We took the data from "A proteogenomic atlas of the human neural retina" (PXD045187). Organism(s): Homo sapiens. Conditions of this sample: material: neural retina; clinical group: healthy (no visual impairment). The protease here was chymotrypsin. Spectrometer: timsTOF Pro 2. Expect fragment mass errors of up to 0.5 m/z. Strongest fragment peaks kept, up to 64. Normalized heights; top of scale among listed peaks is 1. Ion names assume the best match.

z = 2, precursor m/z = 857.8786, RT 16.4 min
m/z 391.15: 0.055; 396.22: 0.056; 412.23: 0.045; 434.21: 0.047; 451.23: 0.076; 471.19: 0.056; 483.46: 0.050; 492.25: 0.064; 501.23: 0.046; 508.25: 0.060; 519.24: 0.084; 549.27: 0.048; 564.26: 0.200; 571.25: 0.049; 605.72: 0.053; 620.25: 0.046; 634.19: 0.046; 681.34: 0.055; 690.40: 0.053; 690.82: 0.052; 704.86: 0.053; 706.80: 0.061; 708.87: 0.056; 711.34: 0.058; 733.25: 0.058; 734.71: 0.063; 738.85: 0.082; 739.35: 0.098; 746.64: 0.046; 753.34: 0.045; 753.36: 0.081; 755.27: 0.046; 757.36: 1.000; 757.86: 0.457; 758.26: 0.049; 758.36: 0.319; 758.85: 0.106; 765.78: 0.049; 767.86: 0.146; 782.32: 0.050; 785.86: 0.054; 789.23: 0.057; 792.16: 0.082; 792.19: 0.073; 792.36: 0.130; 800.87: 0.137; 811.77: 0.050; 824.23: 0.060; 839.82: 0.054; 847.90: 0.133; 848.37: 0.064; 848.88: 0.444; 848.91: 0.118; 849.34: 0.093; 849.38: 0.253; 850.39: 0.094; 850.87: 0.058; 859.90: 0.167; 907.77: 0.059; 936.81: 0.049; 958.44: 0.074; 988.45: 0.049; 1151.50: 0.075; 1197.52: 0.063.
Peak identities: 564.26 is y7; 757.36 is y17 2+; 800.87 is y18 2+; 519.24 is b6; 690.40 is b9; 988.45 is b12; 1151.50 is b13; 738.85 is b18 2+; 792.16 is y18-H2O 2+; 501.23 is b6-H2O; 848.88 is parent-H2O 2+
Interpretation: GGSPGYGGGR(+28.03)GGYGGGGPGY
ID confidence: 35%